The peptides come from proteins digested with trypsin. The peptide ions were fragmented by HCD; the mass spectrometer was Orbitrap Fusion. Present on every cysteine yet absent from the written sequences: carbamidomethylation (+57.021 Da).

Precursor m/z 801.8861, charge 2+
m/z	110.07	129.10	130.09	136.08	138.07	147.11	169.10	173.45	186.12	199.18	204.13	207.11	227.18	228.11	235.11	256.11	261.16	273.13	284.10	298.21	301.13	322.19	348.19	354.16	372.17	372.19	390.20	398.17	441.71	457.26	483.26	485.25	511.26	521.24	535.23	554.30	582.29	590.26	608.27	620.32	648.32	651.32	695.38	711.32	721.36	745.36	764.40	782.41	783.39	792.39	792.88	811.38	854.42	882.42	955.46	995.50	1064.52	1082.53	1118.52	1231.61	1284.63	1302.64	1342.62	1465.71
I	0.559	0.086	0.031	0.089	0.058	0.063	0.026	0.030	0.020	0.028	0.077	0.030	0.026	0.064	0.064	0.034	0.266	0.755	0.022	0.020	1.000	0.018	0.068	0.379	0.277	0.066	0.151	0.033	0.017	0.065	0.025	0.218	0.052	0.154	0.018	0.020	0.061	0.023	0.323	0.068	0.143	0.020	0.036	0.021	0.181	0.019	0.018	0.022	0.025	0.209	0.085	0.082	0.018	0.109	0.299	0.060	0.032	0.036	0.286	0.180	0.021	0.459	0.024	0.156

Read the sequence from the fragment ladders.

The precursor appears at m/z 801.8861 with charge 2+; its neutral mass is 1601.758 Da.

We read the y series from the C-terminus, starting from water plus a proton (19.018):
y1 147.11: +128.09 = K
y2 204.13: +57.02 = G
y3 261.16: +57.03 = G
y4 390.20: +129.04 = E
y5 521.24: +131.04 = M
y6 608.27: +87.03 = S
y7 721.36: +113.09 = L/I
y8 792.39: +71.03 = A
y9 955.46: +163.07 = Y
y10 1118.52: +163.06 = Y
y11 1231.61: +113.09 = L/I
y12 1302.64: +71.03 = A
y13 1465.71: +163.07 = Y
Taking the last y ion from MH+ leaves 137.05 = H

b series from the N-terminal end, starting value H+ (1.007):
b2 301.13: +300.12 = a gap consistent with H + Y, or N + W
b3 372.17: +71.04 = A
b4 485.25: +113.08 = L/I
b5 648.32: +163.07 = Y
b6 811.38: +163.06 = Y
b7 882.42: +71.04 = A
b8 995.50: +113.08 = L/I
b9 1082.53: +87.03 = S
b11 1342.62: +260.09 = a gap consistent with E + M
MH+ less water exceeds the last b ion by 242.13, corresponding to a gap consistent with E + L/I, or K + N

HYALYYALSMEGGK matches; calculated mass 1601.755 Da. The masses do not tell L from I, so that choice is not read from the ladders.

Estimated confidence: 99%
Assigned peaks:
ion	m/z
imm(H)	110.07
y1-18	129.10
y1-17	130.09
imm(Y)	136.08
y1	147.11
y2-18	186.12
y2	204.13
int YA-28	207.11
int YA	235.11
y3	261.16
a2	273.13
b2	301.13
int YAL	348.19
b3-18	354.16
b3	372.17
y4-18	372.19
y4	390.20
int YYA	398.17
b7^2	441.71
a4	457.26
b4	485.25
int YALY	511.26
y5	521.24
y6-18	590.26
y6	608.27
a5	620.32
b5	648.32
y7	721.36
a6	783.39
y8	792.39
parent-18^2	792.88
b6	811.38
a7	854.42
b7	882.42
y9	955.46
b8	995.50
b9-18	1064.52
b9	1082.53
y10	1118.52
y11	1231.61
y12-18	1284.63
y12	1302.64
b11	1342.62
y13	1465.71